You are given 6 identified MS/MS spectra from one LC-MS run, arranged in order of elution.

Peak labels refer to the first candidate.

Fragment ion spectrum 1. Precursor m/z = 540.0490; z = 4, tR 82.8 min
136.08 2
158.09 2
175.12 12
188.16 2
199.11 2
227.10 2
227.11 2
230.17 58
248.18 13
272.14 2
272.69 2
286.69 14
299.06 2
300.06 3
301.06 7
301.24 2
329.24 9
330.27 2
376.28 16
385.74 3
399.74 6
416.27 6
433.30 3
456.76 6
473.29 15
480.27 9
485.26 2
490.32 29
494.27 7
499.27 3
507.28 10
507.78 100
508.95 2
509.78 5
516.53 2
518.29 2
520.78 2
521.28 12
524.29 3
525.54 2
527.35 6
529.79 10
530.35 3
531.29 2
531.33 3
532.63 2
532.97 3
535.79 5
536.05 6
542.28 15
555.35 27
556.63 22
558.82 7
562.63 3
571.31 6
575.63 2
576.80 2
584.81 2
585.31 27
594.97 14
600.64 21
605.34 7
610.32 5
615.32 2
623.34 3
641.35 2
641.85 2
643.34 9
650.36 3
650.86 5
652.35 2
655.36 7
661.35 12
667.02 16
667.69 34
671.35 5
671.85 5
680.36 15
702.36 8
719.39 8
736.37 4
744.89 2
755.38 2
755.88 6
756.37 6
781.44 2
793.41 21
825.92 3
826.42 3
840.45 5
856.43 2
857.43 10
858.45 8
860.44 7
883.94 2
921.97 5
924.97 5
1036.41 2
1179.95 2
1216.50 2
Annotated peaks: 230.17 [intact tag], 286.69 [b3²⁺], 301.24 [a1], 329.24 [b1], 376.28 [y1], 399.74 [b5²⁺], 416.27 [b2], 456.76 [b6²⁺], 480.27 [b10³⁺], 490.32 [y2], 518.29 [b11³⁺], 521.28 [b7²⁺], 535.79 [p-NH3⁴⁺], 536.05 [p-NH3⁴⁺ 13C], 555.35 [b3-NH3], 556.63 [b12³⁺], 558.82 [y7²⁺], 585.31 [b8²⁺], 605.34 [y3], 610.32 [y13³⁺], 623.34 [y8²⁺], 641.85 [b9²⁺], 671.85 [y9-NH3²⁺], 680.36 [y9²⁺], 702.36 [y4-NH3], 719.39 [y4], 736.37 [y10-NH3²⁺], 744.89 [y10²⁺], 781.44 [b5-NH3], 793.41 [y11²⁺], 825.92 [b12-NH3²⁺], 826.42 [b12-NH3²⁺ 13C]
Peptide call: (tmt)-VSRPENEQLRNDNK(tmt) [99%]

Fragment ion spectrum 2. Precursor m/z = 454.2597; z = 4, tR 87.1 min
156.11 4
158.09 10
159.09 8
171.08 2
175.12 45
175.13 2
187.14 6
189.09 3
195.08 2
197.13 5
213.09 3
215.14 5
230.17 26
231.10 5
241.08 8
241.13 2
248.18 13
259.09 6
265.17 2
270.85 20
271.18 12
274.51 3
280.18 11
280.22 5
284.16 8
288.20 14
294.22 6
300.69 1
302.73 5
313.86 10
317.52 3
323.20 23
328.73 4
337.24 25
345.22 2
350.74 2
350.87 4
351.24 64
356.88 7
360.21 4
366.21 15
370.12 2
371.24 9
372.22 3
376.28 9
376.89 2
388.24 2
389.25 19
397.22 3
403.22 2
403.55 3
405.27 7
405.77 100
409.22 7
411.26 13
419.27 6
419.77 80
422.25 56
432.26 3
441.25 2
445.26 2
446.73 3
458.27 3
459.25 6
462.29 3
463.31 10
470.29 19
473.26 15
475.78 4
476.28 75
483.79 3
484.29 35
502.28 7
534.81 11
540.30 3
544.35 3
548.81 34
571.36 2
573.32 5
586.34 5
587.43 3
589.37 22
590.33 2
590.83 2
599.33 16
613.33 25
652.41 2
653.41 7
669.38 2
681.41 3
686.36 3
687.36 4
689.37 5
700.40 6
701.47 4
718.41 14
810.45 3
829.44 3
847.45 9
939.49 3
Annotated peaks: 158.09 [y1-NH3], 171.08 [int. ST-H2O], 175.12 [y1], 187.14 [int. TL-CO], 189.09 [int. ST], 197.13 [int. TL-H2O], 215.14 [int. TL], 230.17 [intact tag], 231.10 [int. EE-CO], 241.08 [int. EE-H2O], 259.09 [int. EE], 271.18 [y2-NH3], 280.18 [b3³⁺], 288.20 [y2], 294.22 [b1²⁺], 323.20 [b4³⁺], 351.24 [b2²⁺], 366.21 [b5³⁺], 371.24 [y3-H2O], 372.22 [y3-NH3], 389.25 [y3], 409.22 [b6³⁺], 411.26 [b3-NH3²⁺], 419.77 [b3²⁺], 458.27 [y4-H2O], 459.25 [y4-NH3], 475.78 [b4-NH3²⁺], 476.28 [y4], 484.29 [b4²⁺], 540.30 [b5-NH3²⁺], 548.81 [b5²⁺], 571.36 [y5-H2O], 587.43 [b1], 589.37 [y5], 613.33 [b6²⁺], 700.40 [y6-H2O], 701.47 [b2], 718.41 [y6], 829.44 [y7-H2O], 847.45 [y7]
Peptide call: (tmt)-K(tmt)NHEEEISTLR [99%]

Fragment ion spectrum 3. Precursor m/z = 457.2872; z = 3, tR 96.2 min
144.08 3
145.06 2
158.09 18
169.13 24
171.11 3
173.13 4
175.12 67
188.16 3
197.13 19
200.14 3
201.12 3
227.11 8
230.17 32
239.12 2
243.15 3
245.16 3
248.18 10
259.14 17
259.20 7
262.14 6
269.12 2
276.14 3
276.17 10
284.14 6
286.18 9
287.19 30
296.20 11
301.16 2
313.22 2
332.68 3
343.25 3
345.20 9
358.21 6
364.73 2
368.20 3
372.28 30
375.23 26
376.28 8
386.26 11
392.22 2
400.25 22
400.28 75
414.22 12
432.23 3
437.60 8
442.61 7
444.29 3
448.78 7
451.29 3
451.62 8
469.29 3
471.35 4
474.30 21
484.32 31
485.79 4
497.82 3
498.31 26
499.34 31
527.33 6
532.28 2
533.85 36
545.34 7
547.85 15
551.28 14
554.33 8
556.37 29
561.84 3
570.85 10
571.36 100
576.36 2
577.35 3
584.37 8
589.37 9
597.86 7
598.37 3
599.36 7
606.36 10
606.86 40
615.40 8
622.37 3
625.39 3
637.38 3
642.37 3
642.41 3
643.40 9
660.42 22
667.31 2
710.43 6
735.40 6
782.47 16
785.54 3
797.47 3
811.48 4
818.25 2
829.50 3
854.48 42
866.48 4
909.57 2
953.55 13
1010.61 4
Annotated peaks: 145.06 [int. GS], 158.09 [y1-NH3], 169.13 [int. PV-CO], 173.13 [int. VT-CO], 175.12 [y1], 197.13 [int. PV], 201.12 [int. VT], 230.17 [intact tag], 259.14 [y2-NH3], 259.20 [a1], 276.17 [y2], 286.18 [y5²⁺], 287.19 [b1], 296.20 [int. PVV], 301.16 [int. GSR], 358.21 [y3-NH3], 372.28 [a2], 375.23 [y3], 400.25 [b6²⁺], 400.28 [b2], 448.78 [b7²⁺], 451.29 [p-H2O³⁺], 471.35 [a3], 474.30 [y4], 485.79 [y9²⁺], 498.31 [b8²⁺], 499.34 [b3], 547.85 [b9²⁺], 554.33 [y5-NH3], 556.37 [b4], 571.36 [y5], 589.37 [b10-H2O²⁺], 598.37 [b10²⁺], 615.40 [a5], 625.39 [b5-H2O], 643.40 [b5], 710.43 [y6-NH3], 782.47 [b6-NH3], 797.47 [y7-NH3], 854.48 [y8-NH3], 953.55 [y9-NH3]
Peptide call: (tmt)-GLVGSRPVVTR [99%]

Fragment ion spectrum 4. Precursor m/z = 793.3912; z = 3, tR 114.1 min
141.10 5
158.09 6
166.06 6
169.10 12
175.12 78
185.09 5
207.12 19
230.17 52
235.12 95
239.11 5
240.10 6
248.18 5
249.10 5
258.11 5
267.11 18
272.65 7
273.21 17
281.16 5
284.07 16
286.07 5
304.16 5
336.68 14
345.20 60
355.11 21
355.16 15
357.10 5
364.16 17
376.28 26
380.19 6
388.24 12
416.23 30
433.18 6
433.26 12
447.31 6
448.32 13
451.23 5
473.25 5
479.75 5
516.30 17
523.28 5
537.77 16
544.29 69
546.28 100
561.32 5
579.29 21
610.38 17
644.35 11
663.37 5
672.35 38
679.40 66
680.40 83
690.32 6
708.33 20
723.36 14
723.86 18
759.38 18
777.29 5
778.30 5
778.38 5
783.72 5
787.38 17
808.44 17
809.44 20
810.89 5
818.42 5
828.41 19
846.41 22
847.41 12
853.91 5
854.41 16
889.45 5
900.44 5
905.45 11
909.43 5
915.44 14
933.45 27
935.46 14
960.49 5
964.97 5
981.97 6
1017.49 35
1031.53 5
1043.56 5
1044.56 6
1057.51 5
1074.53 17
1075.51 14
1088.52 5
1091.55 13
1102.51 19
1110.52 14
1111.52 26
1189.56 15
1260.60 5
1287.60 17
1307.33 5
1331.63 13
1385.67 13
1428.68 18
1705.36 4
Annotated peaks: 141.10 [int. PA-CO], 158.09 [y1-NH3], 169.10 [int. PA], 175.12 [y1], 185.09 [int. SP], 230.17 [intact tag], 240.10 [int. EQ-H2O], 258.11 [int. EQ], 304.16 [y2], 345.20 [b1], 355.16 [int. PAAD], 388.24 [a2], 416.23 [b2], 451.23 [y3], 516.30 [a3], 537.77 [y8-NH3²⁺], 544.29 [b3], 546.28 [y8²⁺], 579.29 [y4], 644.35 [a4], 672.35 [b4], 690.32 [y5-H2O], 708.33 [y5], 723.36 [y12²⁺], 723.86 [y12²⁺ 13C], 759.38 [b5], 787.38 [p-H2O³⁺], 818.42 [a6], 828.41 [b6-H2O], 846.41 [b6], 847.41 [y6-NH3], 853.91 [y15²⁺], 900.44 [b15²⁺], 905.45 [a7], 909.43 [y16-NH3²⁺], 915.44 [b7-H2O], 933.45 [b7], 960.49 [y7-NH3], 981.97 [y17²⁺], 1017.49 [y18²⁺], 1074.53 [y8-NH3], 1091.55 [y8], 1189.56 [y9-NH3], 1260.60 [y10-NH3], 1287.60 [b11], 1331.63 [y11-NH3], 1428.68 [y12-NH3]
Peptide call: (tmt)-DAQQSSSPAADNLREQFER [99%]

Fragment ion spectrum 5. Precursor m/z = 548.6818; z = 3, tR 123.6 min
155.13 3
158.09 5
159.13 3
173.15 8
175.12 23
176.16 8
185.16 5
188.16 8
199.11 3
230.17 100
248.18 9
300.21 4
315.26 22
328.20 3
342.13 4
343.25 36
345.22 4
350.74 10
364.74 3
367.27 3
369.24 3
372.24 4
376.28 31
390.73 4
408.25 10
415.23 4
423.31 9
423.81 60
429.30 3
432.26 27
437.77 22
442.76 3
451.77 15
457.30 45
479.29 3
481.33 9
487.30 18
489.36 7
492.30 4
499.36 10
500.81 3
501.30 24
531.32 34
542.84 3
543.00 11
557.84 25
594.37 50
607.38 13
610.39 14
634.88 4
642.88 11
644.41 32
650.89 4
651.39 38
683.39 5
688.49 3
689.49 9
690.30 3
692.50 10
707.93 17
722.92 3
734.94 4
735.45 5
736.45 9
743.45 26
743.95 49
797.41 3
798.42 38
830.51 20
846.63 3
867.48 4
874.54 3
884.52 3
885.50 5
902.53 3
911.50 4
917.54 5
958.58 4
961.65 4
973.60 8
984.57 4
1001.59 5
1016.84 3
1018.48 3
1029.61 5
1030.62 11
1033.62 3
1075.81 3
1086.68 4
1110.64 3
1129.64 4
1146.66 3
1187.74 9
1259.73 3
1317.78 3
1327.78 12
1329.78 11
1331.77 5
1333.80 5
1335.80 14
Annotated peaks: 230.17 [intact tag], 315.26 [a1], 342.13 [int. PED], 343.25 [b1], 367.27 [y2²⁺], 376.28 [y1], 423.81 [y3²⁺], 429.30 [a2], 457.30 [b2], 481.33 [y4²⁺], 543.00 [p-NH3³⁺], 594.37 [y6²⁺], 634.88 [b7²⁺], 642.88 [y7-NH3²⁺], 651.39 [y7²⁺], 683.39 [b4], 798.42 [b5], 911.50 [b6], 961.65 [y4], 1187.74 [y6]
Peptide call: (tmt)-LNPEDIK(tmt)K(tmt) [99%]
Probable second peptide in the scan: (tmt)-RLQTSSVLVSGLR/3 at m/z 549.00, with 175.12 [y1], 345.22 [y3], 432.26 [y4], 499.36 [b2], 531.32 [y5], 644.41 [y6], 830.51 [y8], 902.53 [b6], 917.54 [y9], 1001.59 [b7], 1259.73 [y12]

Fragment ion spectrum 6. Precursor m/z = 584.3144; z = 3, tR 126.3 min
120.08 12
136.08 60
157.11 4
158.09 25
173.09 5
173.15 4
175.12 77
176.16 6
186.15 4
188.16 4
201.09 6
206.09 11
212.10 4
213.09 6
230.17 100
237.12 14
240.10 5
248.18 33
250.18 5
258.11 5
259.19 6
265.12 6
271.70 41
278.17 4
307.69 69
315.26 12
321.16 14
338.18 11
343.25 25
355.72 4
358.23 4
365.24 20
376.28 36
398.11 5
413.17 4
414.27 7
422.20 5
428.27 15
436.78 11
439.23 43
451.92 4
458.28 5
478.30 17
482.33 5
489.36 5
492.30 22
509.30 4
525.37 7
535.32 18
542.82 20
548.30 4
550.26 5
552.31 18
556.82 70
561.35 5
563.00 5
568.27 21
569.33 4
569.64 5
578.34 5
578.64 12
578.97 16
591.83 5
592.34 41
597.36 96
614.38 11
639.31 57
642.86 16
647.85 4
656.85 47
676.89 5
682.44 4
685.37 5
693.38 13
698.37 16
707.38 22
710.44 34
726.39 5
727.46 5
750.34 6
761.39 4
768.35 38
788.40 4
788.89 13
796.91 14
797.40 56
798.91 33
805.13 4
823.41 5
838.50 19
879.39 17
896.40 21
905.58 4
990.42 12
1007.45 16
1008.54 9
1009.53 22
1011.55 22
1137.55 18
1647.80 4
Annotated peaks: 136.08 [immonium Y], 157.11 [y1-H2O], 158.09 [y1-NH3], 173.09 [int. EA-CO], 175.12 [y1], 201.09 [int. EA], 230.17 [intact tag], 237.12 [int. TY-CO], 240.10 [int. QE-H2O], 250.18 [b2²⁺], 258.11 [int. QE], 265.12 [int. TY], 307.69 [b3²⁺], 315.26 [a1], 321.16 [y2-NH3], 338.18 [y2], 343.25 [b1], 355.72 [b4-NH3²⁺], 422.20 [y3-NH3], 428.27 [b5²⁺], 439.23 [y3], 482.33 [b2-NH3], 492.30 [b6²⁺], 548.30 [b7-NH3²⁺], 550.26 [y4-H2O], 556.82 [b7²⁺], 568.27 [y4], 578.64 [p-NH3³⁺], 578.97 [p-NH3³⁺ 13C], 592.34 [b8²⁺], 597.36 [b3-NH3], 614.38 [b3], 639.31 [y5], 647.85 [b9-H2O²⁺], 656.85 [b9²⁺], 698.37 [b10-H2O²⁺], 707.38 [b10²⁺], 710.44 [b4-NH3], 727.46 [b4], 750.34 [y6-H2O], 768.35 [y6], 838.50 [b5-NH3], 879.39 [y7-NH3], 896.40 [y7], 1007.45 [y8-NH3], 1137.55 [y9]
Peptide call: (tmt)-LRDLQQEAETYR [99%]

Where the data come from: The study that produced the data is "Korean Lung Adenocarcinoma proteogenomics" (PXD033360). This sample is of Homo sapiens origin. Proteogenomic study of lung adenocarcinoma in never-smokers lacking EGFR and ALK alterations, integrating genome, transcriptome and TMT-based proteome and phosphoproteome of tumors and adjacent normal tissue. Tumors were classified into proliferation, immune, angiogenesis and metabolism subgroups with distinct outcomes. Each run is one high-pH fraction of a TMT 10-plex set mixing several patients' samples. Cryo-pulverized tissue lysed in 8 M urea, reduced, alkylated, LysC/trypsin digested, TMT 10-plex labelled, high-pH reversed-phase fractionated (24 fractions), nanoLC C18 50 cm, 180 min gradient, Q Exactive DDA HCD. Experimental condition: material: lung tissue; clinical group: never-smoker lung adenocarcinoma without EGFR or ALK alteration; extract: tryptic peptides, high-pH reversed-phase fraction, global proteome; fraction: 9. Enzymatic digestion was performed using trypsin. Mass spectrometer: Q Exactive. Fragmentation method: HCD.